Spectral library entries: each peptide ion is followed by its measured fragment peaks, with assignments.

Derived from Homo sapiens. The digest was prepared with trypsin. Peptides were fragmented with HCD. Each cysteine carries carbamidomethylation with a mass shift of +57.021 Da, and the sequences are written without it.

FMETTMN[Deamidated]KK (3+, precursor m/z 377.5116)
101.1078	24	imm(K)
102.0554	41	imm(E)
103.0546	48	?
104.0532	279	imm(M)
110.0716	117	?
120.0810	999	imm(F)
129.1023	384	y1-H2O
130.0863	130	y1-NH3
132.0809	37	?
136.0757	107	?
140.0706	35	?
147.1127	221	y1
157.0971	23	?
158.0973	30	?
175.1189	88	?
177.1020	65	?
185.0921	82	TT-H2O internal
187.1076	30	y3-NH3^2
188.0738	47	?
192.7468	57	?
198.1236	35	?
203.1026	37	TT internal
203.1178	329	?
213.0870	39	?
217.1334	78	?
226.1185	58	?
231.1094	27	?
233.0953	114	TM internal
233.1649	40	?
244.1290	127	N[Deamidated]K internal
244.1652	40	?
245.1285	41	?
251.1210	188	a2
257.1971	30	y2-H2O
258.1449	24	?
261.0902	98	ME internal
275.2076	236	y2
279.1157	62	b2
314.1336	38	?
318.1446	30	?
332.1614	24	?
361.1976	49	?
368.7051	31	?
372.2233	38	y3-H2O
375.1694	38	MN[Deamidated]K internal
381.2124	26	?
390.2343	243	y3
417.7048	37	y7-H2O^2
452.2067	33	?
491.2575	24	?
492.2652	26	?
498.2573	33	?
500.7352	45	?
501.2374	52	?
503.2644	24	y4-H2O
521.2749	98	y4
622.3226	63	y5
625.3349	114	?
627.3013	29	?
639.3354	27	?
723.3703	96	y6
756.3419	85	?
852.4116	38	y7
903.4100	85	?
Estimated confidence: 0.99

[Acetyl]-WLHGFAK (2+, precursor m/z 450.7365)
110.0707	349	imm(H)
120.0799	248	imm(F)
122.0805	31	?
129.1013	370	y1-H2O
130.0644	108	?
130.0853	261	y1-NH3
143.1167	131	?
147.1115	246	y1
159.0903	345	imm(W)
166.0600	28	?
170.0582	33	?
175.1174	110	?
176.1054	133	?
187.0854	136	?
187.1425	999	?
195.0863	150	HG internal
199.1787	58	?
200.1376	33	y2-H2O
201.1006	903	a1
201.1193	39	y2-NH3
205.0959	56	GF internal
211.0849	56	?
215.1373	241	?
218.1478	171	y2
221.1264	54	?
223.1534	70	LH-CO internal
229.0952	447	b1
234.1214	72	?
251.1477	229	LH internal
272.1580	185	?
280.1506	316	y5^2
308.1680	95	LHG internal
319.1727	94	?
324.1407	186	?
331.2043	31	?
336.6919	225	y6^2
342.1526	204	HGF internal
357.2475	46	?
365.2144	122	y3
402.2428	242	?
408.9377	53	?
413.1891	219	HGFA internal
422.2361	674	y4
427.2416	30	?
431.1986	93	?
444.2883	28	?
455.2359	67	LHGF internal
479.2370	115	b3
498.2850	59	?
515.3254	441	?
526.2731	164	?
536.2570	182	b4
541.2870	134	?
559.2941	517	y5
628.4115	73	?
637.3379	67	?
648.3115	97	?
655.3293	68	a5
672.3779	440	y6
683.3233	163	b5
685.4297	755	?
754.3656	30	b6
761.3885	76	?
898.4368	45	?
Estimated confidence: 0.99

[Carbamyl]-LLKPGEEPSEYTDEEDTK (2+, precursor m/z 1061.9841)
129.1023	999	a1
130.0860	23	y1-NH3
147.1131	64	y1
155.0819	24	PG internal
157.0973	178	b1
159.5369	15	?
199.1806	31	?
217.0815	16	SE internal
242.1862	213	a2
243.1083	16	?
248.1606	124	y2
270.1808	66	b2
284.1239	51	PGE internal
316.1141	29	GEE internal
342.1776	45	?
356.1089	21	?
363.1873	68	y3
385.1712	22	?
412.2184	23	KPGE internal
413.1662	125	PGEE internal
475.1154	17	?
475.1686	30	TDEE internal
477.2001	24	PSEY internal
492.2310	42	y4
495.3315	23	b4
541.2634	31	?
597.2509	25	PGEEPS internal
621.2728	72	y5
648.5134	22	?
693.2741	25	PSEYTD internal
726.2991	38	?
736.3029	16	y6
761.3789	16	?
837.3458	74	y7
863.3508	75	y15^2
889.3588	37	?
927.3954	96	y16^2
946.5778	19	?
1000.4198	49	y8
1018.5997	28	?
1040.4960	32	?
1044.5641	16	?
1045.5581	22	?
1066.3928	42	?
1105.4320	68	?
1168.4431	16	?
1216.5026	33	y10
1295.5371	25	y11-H2O
1313.5377	264	y11
1339.5383	16	?
1364.5394	16	?
1425.5912	24	?
1442.5848	54	y12
1443.6099	22	?
1478.5444	83	?
1479.5692	47	?
1580.6223	35	?
1628.6650	48	y14
1707.6964	55	y15-H2O
1709.5110	16	?
1725.6965	455	y15
1736.1915	16	?
1768.9152	16	?
1877.8550	22	?
Estimated confidence: 0.99

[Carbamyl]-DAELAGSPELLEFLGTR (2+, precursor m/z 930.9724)
135.0904	20	?
159.0397	44	b1
159.0762	19	GT internal
173.0924	19	AE-CO internal
175.1187	57	y1
185.1281	19	LA internal
187.0712	42	?
197.1284	27	?
201.0869	199	AE internal
202.0825	64	a2
227.1024	45	PE internal
230.0771	473	b2
258.1559	189	y2-H2O
272.1243	27	?
298.1027	25	?
313.1135	36	?
314.1712	49	AEL internal
316.1139	190	?
331.1253	81	a3
333.1889	86	y3
340.1855	36	PEL internal
341.1090	97	b3-H2O
342.0927	25	?
359.1197	999	b3
385.2083	27	AELA internal
419.1939	47	?
444.2092	38	a4
446.2729	35	y4
453.7574	18	?
454.1943	29	b4-H2O
472.2036	391	b4
472.2311	19	?
477.2180	18	?
530.7163	19	?
543.2423	117	b5
582.3154	26	PELLE internal
587.8297	18	y10^2
593.3416	120	y5
600.2640	47	b6
702.3520	20	?
722.3857	71	y6
729.3818	26	PELLEF internal
748.7286	25	?
769.4054	25	?
819.8085	24	?
835.4714	43	y7
948.5540	88	y8
1077.6006	35	y9
1156.6381	94	y10-H2O
1174.6460	744	y10
1261.6759	147	y11
1262.6993	40	?
1300.6873	181	y12-H2O
1318.7002	603	y12
1319.7206	51	?
1371.7290	126	y13-H2O
1389.7366	417	y13
1390.7627	47	?
1484.8307	29	y14-H2O
1502.8464	59	?
1635.1464	20	?
1687.5671	20	?
1695.0638	28	?
1745.5157	19	?
Estimated confidence: 0.99